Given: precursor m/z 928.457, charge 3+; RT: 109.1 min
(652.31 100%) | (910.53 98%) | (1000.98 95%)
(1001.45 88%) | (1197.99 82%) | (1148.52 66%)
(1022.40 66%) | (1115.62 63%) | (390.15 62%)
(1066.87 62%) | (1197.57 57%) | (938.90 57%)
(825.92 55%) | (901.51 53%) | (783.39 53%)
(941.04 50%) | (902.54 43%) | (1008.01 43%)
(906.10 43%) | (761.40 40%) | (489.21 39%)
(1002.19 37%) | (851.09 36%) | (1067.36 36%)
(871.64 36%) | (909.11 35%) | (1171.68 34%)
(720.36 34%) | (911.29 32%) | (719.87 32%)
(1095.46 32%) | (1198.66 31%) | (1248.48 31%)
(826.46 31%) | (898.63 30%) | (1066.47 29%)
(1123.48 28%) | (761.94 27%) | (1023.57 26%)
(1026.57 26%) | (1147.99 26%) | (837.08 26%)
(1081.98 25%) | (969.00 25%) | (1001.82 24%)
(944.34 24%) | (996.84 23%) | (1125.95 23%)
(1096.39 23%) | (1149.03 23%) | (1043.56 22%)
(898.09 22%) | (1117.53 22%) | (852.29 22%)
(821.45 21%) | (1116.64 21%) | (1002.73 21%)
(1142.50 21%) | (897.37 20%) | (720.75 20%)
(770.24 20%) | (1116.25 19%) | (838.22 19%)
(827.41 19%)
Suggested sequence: (tmtpro)-DTAFLGITDEATEGQFMYVTGGR
ID confidence: 0.90
Chemical formula: C116[13C]7H188N28[15N]2O41S
Explained intensity: 33%
Bonds covered: 8 of 22
What each peak is: 390.15 y4; 489.21 y5; 652.31 y6; 720.36 b11^2; 761.40 b12-H2O^2; 770.24 b12^2; 783.39 y7; 825.92 b13-H2O^2; 1000.98 b16^2; 1066.87 b17^2; 1115.62 y10; 1148.52 b18^2; 1197.99 b19^2; 1248.48 b20^2

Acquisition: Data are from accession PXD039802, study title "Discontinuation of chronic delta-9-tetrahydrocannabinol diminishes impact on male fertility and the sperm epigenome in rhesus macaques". The material is from Macaca mulatta. Sample details: run type: fraction series; material: seminal fluid; mixed conditions: pre-THC, moderate THC, heavy THC and post-discontinuation samples plus pooled reference. Protein digestion was performed with trypsin. Instrument of acquisition: Orbitrap Fusion. The fragment scans are low resolution (about ±0.5 m/z).